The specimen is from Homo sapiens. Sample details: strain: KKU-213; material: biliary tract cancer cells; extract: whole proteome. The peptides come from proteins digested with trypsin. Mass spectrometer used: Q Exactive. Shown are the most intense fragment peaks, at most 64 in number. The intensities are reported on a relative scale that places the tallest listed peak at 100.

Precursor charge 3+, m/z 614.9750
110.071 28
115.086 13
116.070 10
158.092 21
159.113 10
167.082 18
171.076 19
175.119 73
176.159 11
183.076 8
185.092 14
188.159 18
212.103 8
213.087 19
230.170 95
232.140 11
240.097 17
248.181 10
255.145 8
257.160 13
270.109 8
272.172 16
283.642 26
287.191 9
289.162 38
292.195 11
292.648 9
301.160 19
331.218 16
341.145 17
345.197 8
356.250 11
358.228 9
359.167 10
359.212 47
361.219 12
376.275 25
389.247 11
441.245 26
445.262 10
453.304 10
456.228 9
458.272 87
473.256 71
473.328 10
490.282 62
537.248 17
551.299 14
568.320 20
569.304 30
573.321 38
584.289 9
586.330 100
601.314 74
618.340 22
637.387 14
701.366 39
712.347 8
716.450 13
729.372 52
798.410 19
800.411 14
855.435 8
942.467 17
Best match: (tmt)-ENQQATSGPN(deam)QPSVR, probability 99%
Modified residues: a TMT 6/10/11-plex tag on the N-terminus and deamidation on N10
Calculated monoisotopic mass: 1841.9071 Da
Error: -2.1 ppm
Cleavages seen: 12 of 14
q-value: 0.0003
Neutral mass: 1841.903 Da
Order not shown by the fragments: P9-N10, S13-V14
Fragment ions: 158.092 y1-NH3, 167.082 int PS-H2O, 175.119 y1, 185.092 int PS, 213.087 int PN(deam), 230.170 cleaved tag, 257.160 y2-NH3, 270.109 int GPN(deam), 331.218 a1, 341.145 int PN(deam)Q, 359.212 b1, 361.219 y3, 441.245 y4-NH3, 445.262 a2, 456.228 b2-NH3, 458.272 y4, 473.256 b2, 568.320 y5-H2O, 569.304 y5-NH3, 573.321 a3, 584.289 b3-NH3, 586.330 y5, 601.314 b3, 712.347 b4-NH3, 729.372 b4, 798.410 y7, 800.411 b5, 855.435 y8, 942.467 y9